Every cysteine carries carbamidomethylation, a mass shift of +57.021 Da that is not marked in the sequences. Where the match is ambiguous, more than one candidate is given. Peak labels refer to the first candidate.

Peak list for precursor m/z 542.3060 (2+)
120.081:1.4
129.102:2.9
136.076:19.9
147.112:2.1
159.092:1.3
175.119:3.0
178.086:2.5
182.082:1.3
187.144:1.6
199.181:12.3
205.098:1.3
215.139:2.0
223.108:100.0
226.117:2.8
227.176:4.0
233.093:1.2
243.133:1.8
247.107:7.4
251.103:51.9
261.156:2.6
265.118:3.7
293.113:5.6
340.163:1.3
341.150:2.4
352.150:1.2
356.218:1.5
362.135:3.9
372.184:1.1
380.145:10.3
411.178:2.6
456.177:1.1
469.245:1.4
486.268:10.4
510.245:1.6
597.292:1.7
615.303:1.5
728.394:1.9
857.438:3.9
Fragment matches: y(1) = 147.112; y(2) = 261.156; y(4) = 486.268; y(5) = 615.303; y(6) = 728.394; y(7) = 857.438; b(2) = 227.176; b(3) = 356.218; y(1)-H2O = 129.102; y(3)-NH3 = 372.184; y(4)-NH3 = 469.245; a(2) = 199.181
Best match: IIEIEPQNK (99%)
Mods: none
Chemical formula: C48H82N12O16
Theoretical neutral mass: 1082.5972 Da
Precursor mass error: +0.3 ppm
Intensity explained: 16%
Cleavages seen: 6 of 8
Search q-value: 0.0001
Protein's organism: Bombyx mori
Observed mass: 1082.597 Da

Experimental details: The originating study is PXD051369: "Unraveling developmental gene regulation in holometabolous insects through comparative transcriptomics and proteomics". The sample material stems from Bombyx mori. Sample conditions: material: whole animal; time: egg, freshly laid (white); stage: egg. Enzyme: trypsin. Instrument = Orbitrap Exploris 480; fragmentation = HCD.